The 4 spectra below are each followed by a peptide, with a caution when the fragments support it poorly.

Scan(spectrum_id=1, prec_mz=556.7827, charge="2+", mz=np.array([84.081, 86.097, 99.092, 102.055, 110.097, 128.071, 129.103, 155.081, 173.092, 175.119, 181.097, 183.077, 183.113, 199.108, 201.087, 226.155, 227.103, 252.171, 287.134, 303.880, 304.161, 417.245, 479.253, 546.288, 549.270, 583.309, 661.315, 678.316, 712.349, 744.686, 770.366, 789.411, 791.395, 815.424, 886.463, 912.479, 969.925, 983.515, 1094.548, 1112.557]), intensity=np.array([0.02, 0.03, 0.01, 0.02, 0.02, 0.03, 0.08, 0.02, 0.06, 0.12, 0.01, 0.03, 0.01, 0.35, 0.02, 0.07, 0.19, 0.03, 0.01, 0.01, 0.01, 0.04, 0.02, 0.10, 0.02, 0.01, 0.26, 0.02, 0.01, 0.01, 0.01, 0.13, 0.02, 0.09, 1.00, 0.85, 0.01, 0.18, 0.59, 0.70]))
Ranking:
1) [+26.0157]-EAPKDEIER [70%]
Ion assignments: imm(K-NH3) = 84.081, imm(L/I) = 86.097, imm(E) = 102.055, a1 = 128.071, y1 = 175.119, a2 = 199.108, int PK = 226.155, b2 = 227.103, y2-NH3 = 287.134, y2 = 304.161, y3 = 417.245, y8 2+ = 479.253, y4 = 546.288, b5-H2O = 549.270, int PKDEI = 583.309, y5 = 661.315, int PKDEIE = 712.349, y6 = 789.411, b7-H2O = 791.395, y7 = 886.463, precursor = 1112.557

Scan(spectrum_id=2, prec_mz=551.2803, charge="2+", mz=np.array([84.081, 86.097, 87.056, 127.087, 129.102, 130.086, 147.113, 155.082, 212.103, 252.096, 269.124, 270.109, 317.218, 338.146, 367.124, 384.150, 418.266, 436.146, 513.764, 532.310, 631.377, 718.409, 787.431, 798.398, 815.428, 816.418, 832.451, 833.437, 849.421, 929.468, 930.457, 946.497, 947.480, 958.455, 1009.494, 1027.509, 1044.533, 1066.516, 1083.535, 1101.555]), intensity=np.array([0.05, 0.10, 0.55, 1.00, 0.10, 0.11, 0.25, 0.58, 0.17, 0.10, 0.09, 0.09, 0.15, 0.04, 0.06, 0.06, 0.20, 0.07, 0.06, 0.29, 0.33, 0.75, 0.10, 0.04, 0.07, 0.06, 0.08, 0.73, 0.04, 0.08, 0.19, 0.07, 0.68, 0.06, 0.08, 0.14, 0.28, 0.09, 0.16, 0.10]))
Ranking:
1) GPNN[+0.9840]SVNTGIK [80%]
2) GPN[+0.9840]NSVNTGIK [15%]
Protein match: Ammonia monooxygenase/methane monooxygenase, subunit C (amoC, A0A2K5APV8) | Residues: 87-97
Ion assignments (top candidate): imm(K-NH3) = 84.081, imm(L/I) = 86.097, imm(N) = 87.056, a2 = 127.087, y1-H2O = 129.102, y1-NH3 = 130.086, y1 = 147.113, b2 = 155.082, int PN = 212.103, b3-NH3 = 252.096, b3 = 269.124, y3 = 317.218, b4-NH3 = 367.124, b4 = 384.150, y4 = 418.266, y10-H2O 2+ = 513.764, y5 = 532.310, y6 = 631.377, y7 = 718.409, y8-H2O = 815.428, y8-NH3 = 816.418, y8 = 833.437, y9-H2O = 929.468, y9-NH3 = 930.457, y9 = 947.480, y10-NH3 = 1027.509, y10 = 1044.533, precursor = 1101.555

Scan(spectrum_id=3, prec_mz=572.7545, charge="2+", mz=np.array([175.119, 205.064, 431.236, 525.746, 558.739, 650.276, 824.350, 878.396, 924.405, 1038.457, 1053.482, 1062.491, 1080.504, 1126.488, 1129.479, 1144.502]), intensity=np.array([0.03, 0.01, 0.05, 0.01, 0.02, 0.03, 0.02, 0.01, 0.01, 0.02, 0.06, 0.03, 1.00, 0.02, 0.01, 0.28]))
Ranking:
1) GM[+15.9949]VSVSDANAR with a sodium ion in place of a proton (+21.982 Da) (unlocalised) [40%]
Ion assignments: y1 = 175.119, b2 = 205.064, y4 = 431.236, b7-CH4SO = 650.276, y8-NH3 = 824.350, precursor = 1144.502

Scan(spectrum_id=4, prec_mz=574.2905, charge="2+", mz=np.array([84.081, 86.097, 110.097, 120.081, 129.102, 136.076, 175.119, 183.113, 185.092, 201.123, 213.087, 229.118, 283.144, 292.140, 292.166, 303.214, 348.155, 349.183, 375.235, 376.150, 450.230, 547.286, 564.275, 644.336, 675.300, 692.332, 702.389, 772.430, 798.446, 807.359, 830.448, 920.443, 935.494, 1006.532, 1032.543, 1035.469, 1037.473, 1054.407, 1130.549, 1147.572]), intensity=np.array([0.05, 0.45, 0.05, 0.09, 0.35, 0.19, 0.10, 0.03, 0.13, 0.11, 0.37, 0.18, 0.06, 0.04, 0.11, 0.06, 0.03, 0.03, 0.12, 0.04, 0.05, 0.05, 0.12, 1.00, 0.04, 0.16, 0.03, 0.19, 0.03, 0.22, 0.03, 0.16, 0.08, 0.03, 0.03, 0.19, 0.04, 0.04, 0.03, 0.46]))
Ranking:
1) [+26.0157]-DAYKPGDSIR [80%]
Ion assignments: imm(K-NH3) = 84.081, imm(L/I) = 86.097, imm(Y) = 136.076, y1 = 175.119, int SI-H2O = 183.113, a2 = 185.092, int SI = 201.123, b2 = 213.087, int YK = 292.166, a3 = 348.155, y3 = 375.235, b3 = 376.150, y5 = 547.286, y6 = 644.336, y7 = 772.430, y8 = 935.494, y9 = 1006.532, precursor = 1147.572

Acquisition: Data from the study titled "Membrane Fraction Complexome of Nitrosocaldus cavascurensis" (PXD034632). Source species: Candidatus Nitrosocaldus cavascurensis. Protease: trypsin. These spectra were measured on Q Exactive HF. The peak lists were processed by MaxQuant, which moves fragments of known charge to their 1+ m/z.